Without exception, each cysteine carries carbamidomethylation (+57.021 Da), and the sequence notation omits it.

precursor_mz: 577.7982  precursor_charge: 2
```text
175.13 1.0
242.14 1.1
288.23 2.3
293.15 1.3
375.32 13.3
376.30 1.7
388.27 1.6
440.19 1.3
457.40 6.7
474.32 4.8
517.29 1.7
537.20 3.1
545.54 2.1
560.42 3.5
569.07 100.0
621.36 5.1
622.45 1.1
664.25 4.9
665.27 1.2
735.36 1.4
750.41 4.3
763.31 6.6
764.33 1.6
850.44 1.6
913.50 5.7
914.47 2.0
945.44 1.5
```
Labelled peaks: 569.07 [parent-H2O^2]; 375.32 [y3]; 763.31 [b6-NH3]; 913.50 [y7]; 621.36 [y5]; 664.25 [b5-NH3]; 474.32 [y4]; 750.41 [y6]; 288.23 [y2]; 914.47 [y7 isotope]; 376.30 [y3 isotope]; 517.29 [b4-NH3]; 764.33 [b6-NH3 isotope]; 850.44 [b7-NH3]; 665.27 [b5-NH3 isotope]; 242.14 [b2]; 622.45 [y5 isotope]; 175.13 [y1]
Potential peptides:
* QLYEM[+15.9949]VSLR (confident)
Precursor mass error: +1.5 ppm; Backbone bonds with an ion: 7 of 8; Observed mass: 1153.582 Da

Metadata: Experimental condition: run type: standard; material: synthetic tryptic peptide pool. Which instrument and fragmentation? Orbitrap Fusion ETD and CID. Low-resolution MS/MS; allow 0.5 m/z on fragment masses. Sample: chemically synthesised peptides.